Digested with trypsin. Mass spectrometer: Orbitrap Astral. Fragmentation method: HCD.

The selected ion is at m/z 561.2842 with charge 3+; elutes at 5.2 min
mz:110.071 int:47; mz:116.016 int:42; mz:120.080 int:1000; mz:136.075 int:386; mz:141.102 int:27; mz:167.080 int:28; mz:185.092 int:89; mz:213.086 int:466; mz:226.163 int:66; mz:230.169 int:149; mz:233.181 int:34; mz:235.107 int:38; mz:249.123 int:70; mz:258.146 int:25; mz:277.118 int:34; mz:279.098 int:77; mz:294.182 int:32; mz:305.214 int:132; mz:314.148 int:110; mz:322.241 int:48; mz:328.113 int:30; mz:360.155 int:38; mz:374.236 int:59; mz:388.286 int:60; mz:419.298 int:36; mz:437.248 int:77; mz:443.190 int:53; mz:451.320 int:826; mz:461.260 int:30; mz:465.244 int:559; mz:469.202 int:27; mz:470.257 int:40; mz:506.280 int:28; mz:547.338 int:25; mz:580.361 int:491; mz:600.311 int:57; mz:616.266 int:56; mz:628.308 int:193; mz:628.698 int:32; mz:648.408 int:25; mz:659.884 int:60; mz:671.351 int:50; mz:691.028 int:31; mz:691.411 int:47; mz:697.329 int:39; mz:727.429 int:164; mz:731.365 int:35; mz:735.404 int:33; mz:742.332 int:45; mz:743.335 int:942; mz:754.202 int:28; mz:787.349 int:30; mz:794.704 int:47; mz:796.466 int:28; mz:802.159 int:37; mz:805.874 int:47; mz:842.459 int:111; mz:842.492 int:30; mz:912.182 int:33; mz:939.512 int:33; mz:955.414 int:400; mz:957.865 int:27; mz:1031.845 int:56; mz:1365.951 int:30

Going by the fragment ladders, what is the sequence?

The uncharged mass of the precursor at m/z 561.2842 (3+) is 1680.831 Da.

Here is the y series, read from the C-terminus and starting from water plus a proton (19.018):
y1 451.320: +432.302 = K(+304.21)
y2 580.361: +129.041 = E
y3 727.429: +147.068 = F
y4 842.459: +115.030 = D
y5 939.512: +97.053 = P
End of the y ladder to MH+: 742.33 = a gap that this step does not resolve

The b series goes from the N-terminus, and its starting value is a proton (1.007):
b1 465.244: +464.237 = C(+57.02) with the terminal +304.21
b2 628.308: +163.064 = Y
b3 743.335: +115.027 = D
b5 955.414: +212.079 = a mass that would fit D + P
Last b ion to whole peptide (MH+, less water): 708.41 = a gap that this step does not resolve

Peptide matched to the spectrum: [TMTpro]-C[Carbamidomethyl]YDPDFEK[TMTpro], computed mass 1680.831 Da.

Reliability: 0.99
Labelled peaks: 120.080 -> imm. F, 136.075 -> imm. Y, 185.092 -> internal-DP-CO, 213.086 -> internal-DP, 226.163 -> y1++, 249.123 -> internal-FE-CO, 277.118 -> internal-FE, 279.098 -> internal-YD, 305.214 -> cleaved tag, 328.113 -> internal-DPD, 360.155 -> internal-PDF, 437.248 -> a1, 451.320 -> y1, 465.244 -> b1, 470.257 -> y5++, 580.361 -> y2, 600.311 -> a2, 628.308 -> b2, 727.429 -> y3, 743.335 -> b3, 842.459 -> y4, 939.512 -> y5, 955.414 -> b5